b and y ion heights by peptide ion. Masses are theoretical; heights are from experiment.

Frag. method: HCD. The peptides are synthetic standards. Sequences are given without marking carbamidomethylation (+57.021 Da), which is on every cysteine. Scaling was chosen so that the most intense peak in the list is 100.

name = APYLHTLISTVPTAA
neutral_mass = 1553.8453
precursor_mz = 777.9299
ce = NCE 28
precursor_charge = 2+
161.092  6 y2
262.140  5 y3
359.193  100 y4
458.261  4 y5
598.837  5 b11^2
683.351  2 b6
733.406  4 b14^2
796.435  7 b7
909.519  13 b8
996.551  4 b9
1097.599  6 b10
1196.667  22 b11

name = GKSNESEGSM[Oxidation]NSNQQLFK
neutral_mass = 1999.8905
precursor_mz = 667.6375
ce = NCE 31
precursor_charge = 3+
147.113  66 y1
186.124  38 b2
273.156  6 b3
294.181  100 y2
387.199  5 b4
389.216  3 y6^2
407.265  35 y3
438.688  3 b9^2
516.241  19 b5
535.324  22 y4
603.273  15 b6
612.743  8 b12^2
635.298  10 y11^2
663.382  23 y5
732.316  22 b7
733.794  5 b14^2
777.425  57 y6
789.337  27 b8
864.457  52 y7
876.369  26 b9
978.500  58 y8
1023.405  13 b10
1125.536  5 y9
1137.448  5 b11
1224.480  4 b12

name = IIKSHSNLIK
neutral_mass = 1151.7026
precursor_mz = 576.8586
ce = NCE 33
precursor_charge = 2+
147.113  100 y1
227.175  15 b2
260.197  23 y2
390.722  10 b7^2
447.264  17 b8^2
463.775  56 y8^2
520.317  24 y9^2
574.356  20 y5
711.415  28 y6
780.436  44 b7
798.447  76 y7
893.520  21 b8
926.542  87 y8
1039.626  10 y9